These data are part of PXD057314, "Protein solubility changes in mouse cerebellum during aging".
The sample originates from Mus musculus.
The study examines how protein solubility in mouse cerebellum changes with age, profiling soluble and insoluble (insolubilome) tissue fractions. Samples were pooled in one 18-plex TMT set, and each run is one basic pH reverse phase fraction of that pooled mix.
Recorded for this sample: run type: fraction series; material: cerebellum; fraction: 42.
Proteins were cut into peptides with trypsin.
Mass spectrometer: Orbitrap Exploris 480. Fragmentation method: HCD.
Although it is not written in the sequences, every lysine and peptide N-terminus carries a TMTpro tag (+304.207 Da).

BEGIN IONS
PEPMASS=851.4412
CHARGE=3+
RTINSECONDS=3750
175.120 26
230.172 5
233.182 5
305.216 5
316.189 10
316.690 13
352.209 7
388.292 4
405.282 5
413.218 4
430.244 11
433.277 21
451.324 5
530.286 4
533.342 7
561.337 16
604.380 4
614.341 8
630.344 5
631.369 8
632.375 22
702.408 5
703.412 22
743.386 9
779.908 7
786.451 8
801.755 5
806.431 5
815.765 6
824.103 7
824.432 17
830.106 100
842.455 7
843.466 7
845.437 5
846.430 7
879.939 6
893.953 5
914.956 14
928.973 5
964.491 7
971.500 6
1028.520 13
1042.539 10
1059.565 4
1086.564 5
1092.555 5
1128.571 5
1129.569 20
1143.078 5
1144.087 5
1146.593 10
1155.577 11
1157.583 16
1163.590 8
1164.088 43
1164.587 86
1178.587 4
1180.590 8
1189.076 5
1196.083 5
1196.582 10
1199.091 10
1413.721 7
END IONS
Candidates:
* QQAAM[+15.9949]GSQGNLSAEVEQATRR: 99%
Mods: oxidation on M5
Chemical formula: C96[13C]7H175N33[15N]2O38S
Monoisotopic mass: 2551.2734 Da
Mass error: +11.1 ppm
Bonds covered: 11 of 20
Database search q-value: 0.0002
Protein match: V-type proton ATPase subunit G 2 (Atp6v1g2, Q9WTT4)
Residues: 59-79
Assignments:
* 175.120 = y1+ +R
* 631.369 = y5+
* 316.189 = y5++
* 430.244 = y7++ +VE
* 1059.565 = y9+ +AE
* 530.286 = y9++
* 1146.593 = y10+ +S
* 630.344 = y11++ +L
* 779.908 = y14++ +QGN
* 433.277 = b1+ +Q
* 561.337 = b2+ +Q
* 632.375 = b3+ +A
* 703.412 = b4+ +A
* 614.341 = y5-NH3+
* 743.386 = y6-NH3+
* 842.455 = y7-NH3+
* 971.500 = y8-NH3+
* 1042.539 = y9-NH3+
* 1129.569 = y10-NH3+
* 1413.721 = y13-NH3+
* 786.451 = b5-CH4SO+
* 843.466 = b6-CH4SO+
* 1180.590 = b20-H2O++
* 405.282 = a1+
* 533.342 = a2+
* 604.380 = a3+
* 830.106 = precursor-CH4SO+++
* 845.437 = precursor-H2O+++
* 413.218 = int. QGNL
* 305.216 = cleaved tag